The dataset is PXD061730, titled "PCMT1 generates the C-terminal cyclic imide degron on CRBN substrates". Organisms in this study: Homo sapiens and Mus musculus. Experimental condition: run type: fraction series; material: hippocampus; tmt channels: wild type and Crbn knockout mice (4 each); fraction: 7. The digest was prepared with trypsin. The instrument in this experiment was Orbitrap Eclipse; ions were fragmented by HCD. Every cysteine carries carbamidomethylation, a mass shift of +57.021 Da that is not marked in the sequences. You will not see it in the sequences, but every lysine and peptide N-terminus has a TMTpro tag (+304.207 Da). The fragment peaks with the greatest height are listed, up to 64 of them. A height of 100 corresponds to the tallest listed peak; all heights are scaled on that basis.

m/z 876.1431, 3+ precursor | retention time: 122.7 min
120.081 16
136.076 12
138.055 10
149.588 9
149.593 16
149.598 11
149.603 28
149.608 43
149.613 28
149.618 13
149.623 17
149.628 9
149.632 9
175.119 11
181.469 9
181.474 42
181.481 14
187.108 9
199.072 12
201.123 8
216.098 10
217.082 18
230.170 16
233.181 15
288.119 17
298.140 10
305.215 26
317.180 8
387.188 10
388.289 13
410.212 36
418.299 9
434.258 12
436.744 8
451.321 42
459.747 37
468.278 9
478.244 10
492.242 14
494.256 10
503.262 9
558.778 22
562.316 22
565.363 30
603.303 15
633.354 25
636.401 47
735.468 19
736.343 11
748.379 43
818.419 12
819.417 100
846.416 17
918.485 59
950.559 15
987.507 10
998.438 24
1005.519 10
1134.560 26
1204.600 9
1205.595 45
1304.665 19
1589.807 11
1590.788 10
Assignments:
451.321: y1 +K
565.363: y2 +N
636.401: y3 +A
735.468: y4 +V
950.559: y6 +NT
434.258: b1 +E
562.316: b2 +Q
633.354: b3 +A
748.379: b4 +N(+0.98)
819.417: b5 +A
918.485: b6 +V
1005.519: b7 +S
1134.560: b8 +E
1205.595: b9 +A
1304.665: b10 +V
987.507: b7-H2O
187.108: internal-VS
199.072: internal-SE-H2O
201.123: internal-TV
216.098: internal-NT
217.082: internal-SE
288.119: internal-SEA
387.188: internal-AVSE
305.215: intact tag
Match: EQAN(+0.98)AVSEAVVSSVNTVANK
Confidence: 0.99
Competing matches: none close
PTMs: deamidation on N4; Mass error: -1.2 ppm; Explained intensity: 50%